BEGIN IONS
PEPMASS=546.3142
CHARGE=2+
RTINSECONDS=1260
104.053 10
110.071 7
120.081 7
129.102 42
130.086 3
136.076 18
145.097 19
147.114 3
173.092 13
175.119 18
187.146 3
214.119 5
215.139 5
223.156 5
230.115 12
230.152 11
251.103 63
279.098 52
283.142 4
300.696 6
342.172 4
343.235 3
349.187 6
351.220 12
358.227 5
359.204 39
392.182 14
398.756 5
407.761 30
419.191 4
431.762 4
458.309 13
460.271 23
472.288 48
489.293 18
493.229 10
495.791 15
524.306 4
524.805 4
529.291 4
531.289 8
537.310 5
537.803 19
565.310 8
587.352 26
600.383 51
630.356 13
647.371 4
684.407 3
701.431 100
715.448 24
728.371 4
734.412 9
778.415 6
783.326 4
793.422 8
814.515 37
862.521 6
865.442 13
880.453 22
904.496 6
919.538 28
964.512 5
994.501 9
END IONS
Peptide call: TAGFKEGLLR, very strong, 99%
Modifications: none
Mass error: +0.3 ppm
Intensity explained: 24%
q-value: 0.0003
From protein: peptidylprolyl isomerase (Celly_0268, F0RH65)
Location: 341-350
Organism: Cellulophaga lytica
Cleavage: one end was not made by the enzyme
Order not shown by the fragments: G7-L9
Annotation: 120.08 [imm F]; 145.10 [a2]; 173.09 [b2]; 175.12 [y1]; 230.12 [b3]; 358.23 [y6++]; 431.76 [y7++]; 458.31 [y4]; 460.27 [y8++]; 495.79 [y9++]; 537.31 [prec-H2O++]; 537.80 [prec-NH3++]; 587.35 [y5]; 715.45 [y6]; 862.52 [y7]; 919.54 [y8]

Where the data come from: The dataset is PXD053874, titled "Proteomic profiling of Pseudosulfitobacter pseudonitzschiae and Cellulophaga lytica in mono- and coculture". The study's record names Cellulophaga lytica and Pseudosulfitobacter pseudonitzschiae. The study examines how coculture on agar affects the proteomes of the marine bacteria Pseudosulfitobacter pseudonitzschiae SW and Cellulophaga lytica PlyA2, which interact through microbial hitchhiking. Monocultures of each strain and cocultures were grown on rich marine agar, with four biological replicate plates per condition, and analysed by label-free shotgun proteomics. Conditions of this sample: material: cells from agar colonies; medium: RMAR agar (1.2% agar). Proteins were subjected to digestion with trypsin. Spectra were acquired by HCD fragmentation; the instrument was Orbitrap Exploris 480.